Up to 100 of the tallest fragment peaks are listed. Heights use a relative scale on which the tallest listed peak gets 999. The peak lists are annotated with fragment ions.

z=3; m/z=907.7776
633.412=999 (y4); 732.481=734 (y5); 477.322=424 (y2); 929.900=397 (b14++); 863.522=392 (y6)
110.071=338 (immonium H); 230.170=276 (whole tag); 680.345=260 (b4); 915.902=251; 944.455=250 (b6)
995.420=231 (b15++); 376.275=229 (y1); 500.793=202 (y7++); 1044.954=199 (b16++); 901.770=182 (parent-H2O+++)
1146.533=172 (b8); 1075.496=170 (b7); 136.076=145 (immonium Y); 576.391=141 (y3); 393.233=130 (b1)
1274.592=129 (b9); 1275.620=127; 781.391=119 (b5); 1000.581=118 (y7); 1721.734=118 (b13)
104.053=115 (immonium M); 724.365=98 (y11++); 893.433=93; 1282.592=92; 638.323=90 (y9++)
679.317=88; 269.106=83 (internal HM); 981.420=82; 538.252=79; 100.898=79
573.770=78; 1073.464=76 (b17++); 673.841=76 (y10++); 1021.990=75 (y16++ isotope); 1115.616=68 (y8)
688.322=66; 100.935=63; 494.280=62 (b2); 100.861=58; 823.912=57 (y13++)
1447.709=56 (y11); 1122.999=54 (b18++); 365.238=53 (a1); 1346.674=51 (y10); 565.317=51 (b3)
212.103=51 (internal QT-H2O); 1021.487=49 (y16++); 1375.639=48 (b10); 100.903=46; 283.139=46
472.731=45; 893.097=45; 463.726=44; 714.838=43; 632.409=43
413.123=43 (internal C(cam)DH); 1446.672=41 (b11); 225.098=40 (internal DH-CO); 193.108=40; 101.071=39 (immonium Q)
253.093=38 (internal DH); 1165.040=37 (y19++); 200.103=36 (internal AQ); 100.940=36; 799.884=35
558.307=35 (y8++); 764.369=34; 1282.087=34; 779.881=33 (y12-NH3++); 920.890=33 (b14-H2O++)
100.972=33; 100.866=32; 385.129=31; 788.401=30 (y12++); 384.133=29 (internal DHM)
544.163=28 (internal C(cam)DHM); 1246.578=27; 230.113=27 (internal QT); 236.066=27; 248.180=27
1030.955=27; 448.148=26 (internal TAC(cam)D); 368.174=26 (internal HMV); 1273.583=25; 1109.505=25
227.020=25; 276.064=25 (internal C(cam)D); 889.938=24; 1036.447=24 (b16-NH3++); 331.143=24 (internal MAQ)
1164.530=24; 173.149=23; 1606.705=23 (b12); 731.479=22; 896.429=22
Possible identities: {"(tmt)-YTADTYMAQTAC(cam)DHMVGVTK(tmt)": "99%"}
PTMs: a TMT 6/10/11-plex tag on the N-terminus, carbamidomethylation on C12 and a TMT 6/10/11-plex tag on K20
Elemental formula: C111[13C]8H187N27[15N]2O37S3
Theoretical neutral mass: 2720.3014 Da
Matched intensity: 80%
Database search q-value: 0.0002
From protein: Glutamate synthase (NADPH), homotetrameric (gltA, A0A6P1ZBI1)

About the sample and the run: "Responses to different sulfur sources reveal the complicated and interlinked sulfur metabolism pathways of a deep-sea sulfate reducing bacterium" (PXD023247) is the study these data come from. Sample: Oceanidesulfovibrio marinus. Enzyme: trypsin. Acquisition details: instrument Q Exactive Plus, fragmentation HCD.